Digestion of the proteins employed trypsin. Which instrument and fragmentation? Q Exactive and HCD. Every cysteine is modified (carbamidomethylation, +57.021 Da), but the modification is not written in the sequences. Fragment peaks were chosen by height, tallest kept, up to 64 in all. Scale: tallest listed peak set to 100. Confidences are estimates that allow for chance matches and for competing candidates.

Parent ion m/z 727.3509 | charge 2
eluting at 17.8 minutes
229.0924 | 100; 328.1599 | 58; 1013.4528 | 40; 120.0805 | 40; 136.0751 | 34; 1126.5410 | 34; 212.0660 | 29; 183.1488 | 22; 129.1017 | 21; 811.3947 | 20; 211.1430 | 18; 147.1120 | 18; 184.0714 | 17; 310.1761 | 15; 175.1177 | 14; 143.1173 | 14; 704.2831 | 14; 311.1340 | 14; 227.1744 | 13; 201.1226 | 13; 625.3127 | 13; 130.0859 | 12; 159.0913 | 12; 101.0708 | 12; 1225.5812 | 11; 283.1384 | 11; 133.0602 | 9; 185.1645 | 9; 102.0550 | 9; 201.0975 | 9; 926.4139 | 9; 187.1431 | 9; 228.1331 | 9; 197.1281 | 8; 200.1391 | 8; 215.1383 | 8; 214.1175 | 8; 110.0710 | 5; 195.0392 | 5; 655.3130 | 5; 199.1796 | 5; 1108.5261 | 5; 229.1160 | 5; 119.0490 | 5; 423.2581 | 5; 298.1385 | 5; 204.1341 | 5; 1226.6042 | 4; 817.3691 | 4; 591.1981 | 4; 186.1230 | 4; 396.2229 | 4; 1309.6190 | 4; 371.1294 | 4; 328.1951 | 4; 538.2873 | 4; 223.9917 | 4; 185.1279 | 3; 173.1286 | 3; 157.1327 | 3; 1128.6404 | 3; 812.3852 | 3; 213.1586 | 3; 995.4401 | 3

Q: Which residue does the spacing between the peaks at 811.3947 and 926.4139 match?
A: The residue matching the gap of 115.0192 is aspartate (D), residue mass 115.0269.

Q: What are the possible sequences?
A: NNVLSDWSDIYK
Probability correct: 0.99
Other candidates: none

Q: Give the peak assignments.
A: b(2) = 229.0924 | b(3) = 328.1599 | y(8) = 1013.4528 | imm Y = 136.0751 | y(9) = 1126.5410 | b(2)-17 = 212.0660 | y(1)-18 = 129.1017 | y(6) = 811.3947 | y(1) = 147.1120 | y(2) = 310.1761 | b(3)-17 = 311.1340 | LS internal = 201.1226 | y(5) = 625.3127 | y(1)-17 = 130.0859 | imm W = 159.0913 | VL-28 internal = 185.1645 | a(2) = 201.0975 | y(7) = 926.4139 | NV internal = 214.1175 | y(9)-18 = 1108.5261 | DI internal = 229.1160 | y(3) = 423.2581 | NV-28 internal = 186.1230 | y(4) = 538.2873 | LS-28 internal = 173.1286 | VL internal = 213.1586 | y(8)-18 = 995.4401